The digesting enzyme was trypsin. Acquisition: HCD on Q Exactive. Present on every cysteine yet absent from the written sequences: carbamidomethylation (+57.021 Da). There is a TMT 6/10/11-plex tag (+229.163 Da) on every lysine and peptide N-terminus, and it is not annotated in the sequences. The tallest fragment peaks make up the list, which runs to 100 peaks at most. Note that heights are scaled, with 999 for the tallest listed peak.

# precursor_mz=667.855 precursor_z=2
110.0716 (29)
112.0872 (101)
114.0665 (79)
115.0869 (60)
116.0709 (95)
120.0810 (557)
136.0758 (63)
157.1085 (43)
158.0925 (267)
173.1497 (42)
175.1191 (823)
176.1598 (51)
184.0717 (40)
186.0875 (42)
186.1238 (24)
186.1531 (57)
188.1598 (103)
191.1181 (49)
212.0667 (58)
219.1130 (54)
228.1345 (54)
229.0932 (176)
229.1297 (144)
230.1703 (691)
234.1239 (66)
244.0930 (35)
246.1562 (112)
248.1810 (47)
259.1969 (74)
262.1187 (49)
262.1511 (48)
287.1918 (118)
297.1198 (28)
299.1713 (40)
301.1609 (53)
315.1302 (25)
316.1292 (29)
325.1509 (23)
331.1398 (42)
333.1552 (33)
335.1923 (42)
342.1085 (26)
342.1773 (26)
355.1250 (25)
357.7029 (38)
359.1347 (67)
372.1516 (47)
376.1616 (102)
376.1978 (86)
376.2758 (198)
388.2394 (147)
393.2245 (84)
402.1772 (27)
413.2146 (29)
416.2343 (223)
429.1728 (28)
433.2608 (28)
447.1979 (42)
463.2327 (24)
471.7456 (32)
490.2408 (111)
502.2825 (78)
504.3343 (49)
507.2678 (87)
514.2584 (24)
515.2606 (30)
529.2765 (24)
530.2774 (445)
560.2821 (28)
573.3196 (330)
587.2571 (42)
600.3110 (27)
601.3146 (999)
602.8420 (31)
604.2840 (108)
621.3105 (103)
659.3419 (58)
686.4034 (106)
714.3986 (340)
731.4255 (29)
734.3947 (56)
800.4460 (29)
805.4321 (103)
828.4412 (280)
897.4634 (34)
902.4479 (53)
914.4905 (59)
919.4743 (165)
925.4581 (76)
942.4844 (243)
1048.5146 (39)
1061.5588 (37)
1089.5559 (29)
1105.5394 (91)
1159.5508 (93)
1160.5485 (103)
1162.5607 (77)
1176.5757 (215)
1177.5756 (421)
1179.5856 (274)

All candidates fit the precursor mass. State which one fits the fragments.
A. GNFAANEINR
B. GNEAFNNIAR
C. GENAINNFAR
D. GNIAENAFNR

C, that is, GENAINNFAR. The matched b and y ions number 3 for A, 9 for B, 17 for C and 7 for D.

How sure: 99%
Annotation: 112.09 (imm(R-NH3)) | 120.08 (imm(F)) | 157.11 (y1-H2O) | 158.09 (y1-NH3) | 175.12 (y1) | 186.09 (internal-NA) | 191.12 (internal-FA-CO) | 219.11 (internal-FA) | 228.13 (internal-IN) | 229.09 (internal-NN) | 229.13 (y2-NH3) | 230.17 (tag ion) | 234.12 (internal-NF-CO) | 244.09 (internal-EN) | 246.16 (y2) | 259.20 (a1) | 262.12 (internal-NF) | 287.19 (b1) | 297.12 (internal-ENA-H2O) | 299.17 (internal-NAI) | 315.13 (internal-ENA) | 333.16 (internal-NFA) | 342.18 (internal-INN) | 376.16 (internal-NNF) | 376.20 (y3-NH3) | 388.24 (a2) | 393.22 (y3) | 413.21 (internal-NAIN) | 416.23 (b2) | 447.20 (internal-NNFA) | 490.24 (y4-NH3) | 502.28 (a3) | 507.27 (y4) | 530.28 (b3) | 573.32 (a4) | 601.31 (b4) | 604.28 (y5-NH3) | 621.31 (y5) | 659.34 (parent-NH3++) | 686.40 (a5) | 714.40 (b5) | 734.39 (y6) | 800.45 (a6) | 805.43 (y7) | 828.44 (b6) | 902.45 (y8-NH3) | 914.49 (a7) | 919.47 (y8) | 925.46 (b7-NH3) | 942.48 (b7) | 1048.51 (y9) | 1061.56 (a8) | 1089.56 (b8)